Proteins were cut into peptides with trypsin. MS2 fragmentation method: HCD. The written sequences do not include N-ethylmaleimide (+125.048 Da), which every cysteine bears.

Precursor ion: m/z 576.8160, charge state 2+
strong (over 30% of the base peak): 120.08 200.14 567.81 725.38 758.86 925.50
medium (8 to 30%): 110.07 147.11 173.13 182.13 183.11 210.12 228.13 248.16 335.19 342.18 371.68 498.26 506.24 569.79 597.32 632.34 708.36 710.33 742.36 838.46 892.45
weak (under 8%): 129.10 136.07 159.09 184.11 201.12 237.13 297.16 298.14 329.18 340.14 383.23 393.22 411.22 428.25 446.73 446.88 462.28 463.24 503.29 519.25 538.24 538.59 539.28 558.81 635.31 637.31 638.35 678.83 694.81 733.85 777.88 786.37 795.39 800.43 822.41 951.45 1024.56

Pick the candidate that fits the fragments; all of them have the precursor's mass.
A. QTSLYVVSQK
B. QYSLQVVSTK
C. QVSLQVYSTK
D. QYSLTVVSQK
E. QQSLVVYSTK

Best fit: C

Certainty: 99%
Marked peaks: 129.10 y1-H2O | 136.07 imm(Y) | 147.11 y1 | 173.13 internal SL-CO | 183.11 internal SL-H2O | 200.14 a2 | 201.12 internal SL | 210.12 b2-H2O | 228.13 b2 | 248.16 y2 | 297.16 b3-H2O | 298.14 b3-NH3 | 329.18 internal SLQ | 335.19 y3 | 411.22 b4-NH3 | 428.25 b4 | 498.26 y4 | 539.28 b5-NH3 | 567.81 precursor-H2O²⁺ | 597.32 y5 | 638.35 b6-NH3 | 708.36 y6-NH3 | 725.38 y6 | 800.43 b7-H2O | 838.46 y7 | 925.50 y8 | 1024.56 y9
Probable second peptide in the scan: NPPPEDWPYEEARK/3 at m/z 576.61, with 503.29 y4 | 632.34 y5 | 795.39 y6 | 892.45 y7